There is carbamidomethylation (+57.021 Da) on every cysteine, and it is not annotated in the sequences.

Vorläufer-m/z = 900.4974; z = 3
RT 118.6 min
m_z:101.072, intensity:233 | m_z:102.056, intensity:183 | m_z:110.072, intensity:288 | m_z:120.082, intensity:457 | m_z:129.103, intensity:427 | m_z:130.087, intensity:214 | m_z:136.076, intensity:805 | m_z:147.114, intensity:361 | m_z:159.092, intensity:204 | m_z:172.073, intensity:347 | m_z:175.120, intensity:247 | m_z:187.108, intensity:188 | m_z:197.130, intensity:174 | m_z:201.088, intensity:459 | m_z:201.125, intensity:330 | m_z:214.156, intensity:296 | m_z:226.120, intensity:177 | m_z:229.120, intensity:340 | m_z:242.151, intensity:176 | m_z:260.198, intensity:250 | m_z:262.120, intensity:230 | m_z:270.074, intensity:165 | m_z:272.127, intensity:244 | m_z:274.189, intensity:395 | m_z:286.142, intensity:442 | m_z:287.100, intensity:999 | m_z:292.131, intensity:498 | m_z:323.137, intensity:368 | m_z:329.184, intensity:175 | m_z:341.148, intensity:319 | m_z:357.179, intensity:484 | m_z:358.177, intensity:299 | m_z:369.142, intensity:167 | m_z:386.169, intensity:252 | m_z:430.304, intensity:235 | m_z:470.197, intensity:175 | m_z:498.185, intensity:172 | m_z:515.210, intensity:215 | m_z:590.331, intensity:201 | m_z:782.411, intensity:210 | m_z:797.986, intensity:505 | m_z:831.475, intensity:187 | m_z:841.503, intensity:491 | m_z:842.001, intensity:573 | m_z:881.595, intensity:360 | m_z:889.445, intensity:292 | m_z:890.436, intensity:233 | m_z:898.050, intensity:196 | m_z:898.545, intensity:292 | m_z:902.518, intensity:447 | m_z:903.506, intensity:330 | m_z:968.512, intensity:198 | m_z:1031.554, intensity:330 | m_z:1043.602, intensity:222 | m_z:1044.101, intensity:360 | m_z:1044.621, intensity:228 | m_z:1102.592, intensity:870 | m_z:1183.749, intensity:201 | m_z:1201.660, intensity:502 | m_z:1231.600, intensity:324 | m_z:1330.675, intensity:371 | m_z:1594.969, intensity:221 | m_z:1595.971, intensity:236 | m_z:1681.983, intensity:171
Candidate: GNDVEVYQISPSNLSSKPQLIAVLK
How sure: 0.99
Chemical formula: C120H199N31O39; Calculated monoisotopic mass: 2698.4541 Da; Error: +6.0 ppm; Protein's organism: Candida albicans; Precursor neutral mass: 2698.470 Da; Residues whose order the peaks leave open: G1-N2, Y7-Q8, P11-L14, S15-K17, P18-I21, A22-V23
Interpreted peaks: 147.114 y1; 260.198 y2; 430.304 y4; 881.595 y8; 1183.749 y11; 1594.969 y15; 797.986 y15^2; 1681.983 y16; 841.503 y16^2; 898.050 y17^2; 1043.602 y19^2; 172.073 b2; 287.100 b3; 386.169 b4; 515.210 b5; 129.103 y1-H2O; 130.087 y1-NH3; 270.074 b3-NH3; 369.142 b4-NH3; 498.185 b5-NH3; 358.177 a4; 272.127 internal-SPS; 329.184 internal-QIS; 101.072 immonium Q; 102.056 immonium E; 136.076 immonium Y; 842.001 y16^2 iso1; 898.545 y17^2 iso1; 1044.101 y19^2 iso1; 1595.971 y15 iso1
Probably co-isolated: GDLAIVDNLSENGLDVR (2+, m/z 900.46): 175.120 y1; 274.189 y2; 286.142 b3; 357.179 b4; 889.445 y8; 1231.600 y11; 1330.675 y12

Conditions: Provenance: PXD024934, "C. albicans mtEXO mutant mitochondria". The biological material was derived from Candida albicans. Conditions of this sample: material: isolated mitochondria; extract: FASP trypsin digest. Proteins were digested with trypsin. For these measurements the instrument was LTQ Orbitrap Elite and fragmentation was done by HCD.